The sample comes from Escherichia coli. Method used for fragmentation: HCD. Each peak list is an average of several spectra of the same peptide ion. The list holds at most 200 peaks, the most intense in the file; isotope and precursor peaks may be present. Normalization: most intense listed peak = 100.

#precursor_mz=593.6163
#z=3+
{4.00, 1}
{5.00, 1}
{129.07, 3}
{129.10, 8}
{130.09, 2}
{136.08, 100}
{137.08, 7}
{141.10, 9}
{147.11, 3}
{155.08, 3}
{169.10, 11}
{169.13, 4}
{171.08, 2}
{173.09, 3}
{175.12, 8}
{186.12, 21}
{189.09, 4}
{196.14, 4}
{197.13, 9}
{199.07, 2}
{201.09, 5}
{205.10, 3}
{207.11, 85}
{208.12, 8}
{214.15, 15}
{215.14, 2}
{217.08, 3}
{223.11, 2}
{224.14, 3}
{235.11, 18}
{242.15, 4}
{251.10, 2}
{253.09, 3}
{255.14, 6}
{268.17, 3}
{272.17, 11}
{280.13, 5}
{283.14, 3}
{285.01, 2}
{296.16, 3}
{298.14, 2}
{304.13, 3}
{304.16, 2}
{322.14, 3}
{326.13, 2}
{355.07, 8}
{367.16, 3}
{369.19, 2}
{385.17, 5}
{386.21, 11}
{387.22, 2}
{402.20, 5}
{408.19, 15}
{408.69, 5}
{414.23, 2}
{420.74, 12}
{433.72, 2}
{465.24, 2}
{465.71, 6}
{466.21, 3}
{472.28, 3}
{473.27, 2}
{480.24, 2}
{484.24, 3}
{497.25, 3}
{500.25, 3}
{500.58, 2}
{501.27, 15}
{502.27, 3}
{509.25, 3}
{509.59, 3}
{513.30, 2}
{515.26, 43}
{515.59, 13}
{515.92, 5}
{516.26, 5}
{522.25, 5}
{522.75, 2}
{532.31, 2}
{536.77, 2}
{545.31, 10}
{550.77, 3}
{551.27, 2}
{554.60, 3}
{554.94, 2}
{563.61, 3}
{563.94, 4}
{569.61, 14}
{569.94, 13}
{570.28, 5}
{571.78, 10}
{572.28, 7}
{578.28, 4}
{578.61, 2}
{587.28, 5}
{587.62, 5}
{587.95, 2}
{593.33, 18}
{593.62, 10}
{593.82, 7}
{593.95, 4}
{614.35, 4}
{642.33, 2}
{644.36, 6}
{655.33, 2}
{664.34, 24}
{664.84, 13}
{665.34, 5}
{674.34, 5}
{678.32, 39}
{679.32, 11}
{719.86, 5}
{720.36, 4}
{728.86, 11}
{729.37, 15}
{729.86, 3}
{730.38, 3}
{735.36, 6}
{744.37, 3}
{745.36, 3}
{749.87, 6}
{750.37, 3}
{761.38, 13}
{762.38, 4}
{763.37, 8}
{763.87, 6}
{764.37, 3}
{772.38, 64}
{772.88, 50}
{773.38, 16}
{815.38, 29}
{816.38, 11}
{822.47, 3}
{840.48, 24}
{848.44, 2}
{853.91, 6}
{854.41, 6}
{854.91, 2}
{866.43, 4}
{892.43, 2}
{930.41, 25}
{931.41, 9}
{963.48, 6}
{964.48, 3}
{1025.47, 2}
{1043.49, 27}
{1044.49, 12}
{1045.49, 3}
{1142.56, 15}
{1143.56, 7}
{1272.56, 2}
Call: AYSEK(cm)VIDHYENPR
P(correct): 99%
Theoretical neutral mass: 1777.8271 Da; Bond coverage: 12 of 13; Source protein: Iron-sulfur cluster assembly scaffold protein IscU (iscU, P0ACD4); Order taken from the database: E4-K5
Assignments:
* 136.08 = imm(Y)
* 137.08 = imm(Y) 13C
* 175.12 = y1
* 189.09 = internal-SE-28
* 199.07 = internal-SE-18
* 207.11 = a2
* 208.12 = a2 13C
* 217.08 = internal-SE
* 223.11 = internal-YS-28
* 235.11 = b2
* 251.10 = internal-YS
* 253.09 = internal-DH
* 255.14 = y2-17
* 272.17 = y2
* 304.13 = b3-18
* 322.14 = b3
* 369.19 = y3-17
* 386.21 = y3
* 387.22 = y3 13C
* 408.19 = y6^2
* 408.69 = y6^2 13C
* 465.24 = internal-VIDH
* 465.71 = y7^2
* 466.21 = y7^2 13C
* 497.25 = y4-18
* 515.26 = y4
* 515.59 = y12^3
* 515.92 = y12^3 13C
* 516.26 = y12^3 13C2
* 522.25 = y8^2
* 522.75 = y8^2 13C
* 569.94 = y13^3
* 570.28 = y13^3 13C
* 571.78 = y9^2
* 572.28 = y9^2 13C
* 593.62 = p^3
* 593.95 = p^3 13C
* 678.32 = y5
* 679.32 = y5 13C
* 815.38 = y6
* 816.38 = y6 13C
* 930.41 = y7
* 931.41 = y7 13C
* 1025.47 = y8-18
* 1043.49 = y8
* 1044.49 = y8 13C
* 1045.49 = y8 13C2
* 1142.56 = y9
* 1143.56 = y9 13C